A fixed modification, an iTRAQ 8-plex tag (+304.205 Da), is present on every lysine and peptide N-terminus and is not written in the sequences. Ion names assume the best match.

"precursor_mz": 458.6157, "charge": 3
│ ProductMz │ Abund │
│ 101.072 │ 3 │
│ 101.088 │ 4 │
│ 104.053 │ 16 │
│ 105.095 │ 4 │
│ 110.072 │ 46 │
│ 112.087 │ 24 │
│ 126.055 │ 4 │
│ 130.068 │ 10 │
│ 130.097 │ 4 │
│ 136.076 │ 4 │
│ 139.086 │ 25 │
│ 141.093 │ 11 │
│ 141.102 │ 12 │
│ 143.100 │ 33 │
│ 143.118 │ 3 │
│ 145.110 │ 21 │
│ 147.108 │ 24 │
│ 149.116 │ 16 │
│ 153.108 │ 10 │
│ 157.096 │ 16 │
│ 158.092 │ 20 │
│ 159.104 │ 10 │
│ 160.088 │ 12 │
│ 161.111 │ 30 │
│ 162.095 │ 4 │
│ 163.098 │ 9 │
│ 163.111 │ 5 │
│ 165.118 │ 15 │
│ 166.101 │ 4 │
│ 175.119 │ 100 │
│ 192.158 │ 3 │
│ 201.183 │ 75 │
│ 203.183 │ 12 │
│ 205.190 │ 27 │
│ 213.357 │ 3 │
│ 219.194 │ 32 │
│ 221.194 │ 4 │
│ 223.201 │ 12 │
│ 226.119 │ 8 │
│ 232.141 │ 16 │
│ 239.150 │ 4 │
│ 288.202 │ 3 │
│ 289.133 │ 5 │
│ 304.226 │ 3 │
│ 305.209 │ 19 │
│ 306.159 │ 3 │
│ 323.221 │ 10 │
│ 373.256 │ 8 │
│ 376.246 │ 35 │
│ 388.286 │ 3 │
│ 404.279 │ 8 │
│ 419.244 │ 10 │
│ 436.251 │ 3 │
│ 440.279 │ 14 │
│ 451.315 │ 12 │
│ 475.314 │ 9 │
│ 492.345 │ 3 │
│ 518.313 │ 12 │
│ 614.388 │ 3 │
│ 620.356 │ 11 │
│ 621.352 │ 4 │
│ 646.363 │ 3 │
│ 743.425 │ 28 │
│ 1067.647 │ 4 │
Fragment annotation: 175.119 y1, 306.159 y2, 419.244 y3, 518.313 y4, 646.363 y5, 743.425 y6, 376.246 b1, 475.314 b2, 158.092 y1-NH3, 289.133 y2-NH3, 614.388 b3-NH3, 101.072 Imm-Q, 104.053 Imm-M, 112.087 Imm-R-NH3
Sequence: AVRPQVLMR, 99%
Molecular formula: C53[13C]7H108N19[15N]O14S
Mass error: -2.0 ppm
Intensity explained: 30%
From protein: Large ribosomal subunit protein eL34 (A0A3Q1FJC1)
Taxon: Acanthochromis polyacanthus
Observed mass: 1372.825 Da
Order not shown by the fragments: none

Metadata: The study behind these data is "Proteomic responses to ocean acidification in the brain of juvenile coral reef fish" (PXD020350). organism=Acanthochromis polyacanthus. Digested with trypsin. The instrument was Q Exactive HF.